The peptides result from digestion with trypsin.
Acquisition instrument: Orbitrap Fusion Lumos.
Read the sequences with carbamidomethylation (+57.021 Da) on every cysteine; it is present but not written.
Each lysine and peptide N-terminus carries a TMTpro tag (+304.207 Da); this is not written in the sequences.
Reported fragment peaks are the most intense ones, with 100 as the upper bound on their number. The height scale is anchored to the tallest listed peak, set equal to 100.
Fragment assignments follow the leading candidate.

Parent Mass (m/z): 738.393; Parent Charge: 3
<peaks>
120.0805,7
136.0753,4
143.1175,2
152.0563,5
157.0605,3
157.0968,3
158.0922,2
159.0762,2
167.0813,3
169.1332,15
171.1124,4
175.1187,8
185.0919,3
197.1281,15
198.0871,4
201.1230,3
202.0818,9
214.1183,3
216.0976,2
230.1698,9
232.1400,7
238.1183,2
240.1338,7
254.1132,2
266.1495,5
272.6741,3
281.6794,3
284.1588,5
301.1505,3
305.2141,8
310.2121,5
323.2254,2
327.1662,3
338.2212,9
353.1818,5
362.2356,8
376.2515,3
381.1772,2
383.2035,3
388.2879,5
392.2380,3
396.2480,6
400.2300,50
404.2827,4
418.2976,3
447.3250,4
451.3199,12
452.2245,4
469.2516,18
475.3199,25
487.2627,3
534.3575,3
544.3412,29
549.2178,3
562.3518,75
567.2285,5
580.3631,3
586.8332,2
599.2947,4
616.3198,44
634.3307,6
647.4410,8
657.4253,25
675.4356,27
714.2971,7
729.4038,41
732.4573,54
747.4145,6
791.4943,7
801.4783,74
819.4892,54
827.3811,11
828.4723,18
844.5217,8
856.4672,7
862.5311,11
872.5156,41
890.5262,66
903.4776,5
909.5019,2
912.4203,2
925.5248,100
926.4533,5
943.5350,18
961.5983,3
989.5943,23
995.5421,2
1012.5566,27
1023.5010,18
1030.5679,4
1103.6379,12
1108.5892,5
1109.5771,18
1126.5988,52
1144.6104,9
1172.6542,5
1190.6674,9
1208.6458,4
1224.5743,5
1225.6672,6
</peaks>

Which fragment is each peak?
175.1187 [y(1)+ +R], 232.1400 [y(2)+ +G], 400.2300 [y(4)+ +PA], 567.2285 [y(5)+ +S[Phospho]], 714.2971 [y(6)+ +F], 827.3811 [y(7)+ +L], 926.4533 [y(8)+ +V], 1023.5010 [y(9)+ +P], 1224.5743 [y(11)+ +NS], 362.2356 [b(1)+ +G], 475.3199 [b(2)+ +L], 562.3518 [b(3)+ +S], 675.4356 [b(4)+ +L], 732.4573 [b(5)+ +G], 819.4892 [b(6)+ +S], 890.5262 [b(7)+ +A], 989.5943 [b(8)+ +V], 1103.6379 [b(9)+ +N], 1190.6674 [b(10)+ +S], 158.0922 [y(1)-NH3+], 383.2035 [y(4)-NH3+], 469.2516 [y(5)-H3PO4+], 549.2178 [y(5)-H2O+], 616.3198 [y(6)-H3PO4+], 729.4038 [y(7)-H3PO4+], 828.4723 [y(8)-H3PO4+], 925.5248 [y(9)-H3PO4+], 1012.5566 [y(10)-H3PO4+], 1126.5988 [y(11)-H3PO4+], 1225.6672 [y(12)-H3PO4+], 544.3412 [b(3)-H2O+], 657.4253 [b(4)-H2O+], 801.4783 [b(6)-H2O+], 872.5156 [b(7)-H2O+], 1172.6542 [b(10)-H2O+], 447.3250 [a(2)+], 534.3575 [a(3)+], 647.4410 [a(4)+], 791.4943 [a(6)+], 862.5311 [a(7)+], 961.5983 [a(8)+], 143.1175 [internal-LG-CO], 157.0968 [internal-SP-CO], 159.0762 [internal-SA], 167.0813 [internal-SP-H2O], 169.1332 [internal-PV-CO], 171.1124 [internal-LG], 185.0919 [internal-SP], 197.1281 [internal-PV], 198.0871 [internal-GSA-H2O], 201.1230 [internal-LS], 202.0818 [internal-NS], 214.1183 [internal-VN], 216.0976 [internal-GSA], 266.1495 [internal-SPV-H2O], 284.1588 [internal-SPV], 301.1505 [internal-VNS], 310.2121 [internal-PVL], 120.0805 [immonium F], 305.2141 [cleaved tag]

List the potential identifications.
GLSLGSAVNSPVLFS[Phospho]PAGR
Conf.: 99%

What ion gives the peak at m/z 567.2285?
m/z 567.2285, ion y(5)+, the last 5 residues (SPAGR), charge 1+.